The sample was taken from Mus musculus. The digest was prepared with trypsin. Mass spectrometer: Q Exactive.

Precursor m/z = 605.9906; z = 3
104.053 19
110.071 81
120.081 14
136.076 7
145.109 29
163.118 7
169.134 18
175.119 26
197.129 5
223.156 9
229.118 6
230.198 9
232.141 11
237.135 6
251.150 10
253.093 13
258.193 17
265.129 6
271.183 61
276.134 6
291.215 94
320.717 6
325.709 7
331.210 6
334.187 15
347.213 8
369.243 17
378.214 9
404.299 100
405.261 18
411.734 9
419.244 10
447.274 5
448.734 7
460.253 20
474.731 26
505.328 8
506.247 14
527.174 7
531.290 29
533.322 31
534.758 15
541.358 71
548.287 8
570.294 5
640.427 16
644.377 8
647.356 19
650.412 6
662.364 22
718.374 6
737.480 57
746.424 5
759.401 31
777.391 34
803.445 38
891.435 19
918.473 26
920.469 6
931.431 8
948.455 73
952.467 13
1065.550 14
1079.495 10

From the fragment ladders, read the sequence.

For precursor m/z 605.9906 and charge 3+: neutral mass 1814.950 Da.

y series, read from the C-terminus, starting from water plus a proton (19.018):
y1 291.215: +272.197 = K(+144.10)
y2 404.299: +113.084 = L/I
y3 541.358: +137.059 = H
y4 640.427: +99.069 = V
y5 737.480: +97.053 = P
Intact peptide (MH+) less the final y ion: 1078.48 = an open gap

Here is the b series, read from the N-terminus and starting from a proton (1.007):
b1 258.193: +257.186 = L/I with the terminal +144.10
b2 405.261: +147.068 = F
b3 533.322: +128.061 = Q
b4 662.364: +129.042 = E
b5 777.391: +115.027 = D
b6 891.435: +114.044 = N
b7 948.455: +57.020 = G
b8 1079.495: +131.040 = M

The assignment is [iTRAQ4plex]-LFQEDNGMPVHLK[iTRAQ4plex], and calculation gives its mass as 1814.959 Da. Caveat: nothing in these steps tells L from I.

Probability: 99%
Fragment matches: y1 at 291.22, y2 at 404.30, y3 at 541.36, y3²⁺ at 271.18, y4 at 640.43, y4²⁺ at 320.72, y5 at 737.48, y5²⁺ at 369.24, b1 at 258.19, b2 at 405.26, b3 at 533.32, b4 at 662.36, b5 at 777.39, b6 at 891.44, b7 at 948.46, b8 at 1079.50, b7-NH3 at 931.43, a1 at 230.20, a3 at 505.33, internal PV-CO at 169.13, internal PV at 197.13, internal HL-CO at 223.16, internal VH at 237.14, internal HL at 251.15, internal FQ at 276.13, internal PVH at 334.19, internal PVHL at 447.27, immonium M at 104.05, immonium H at 110.07, immonium F at 120.08, whole tag at 145.11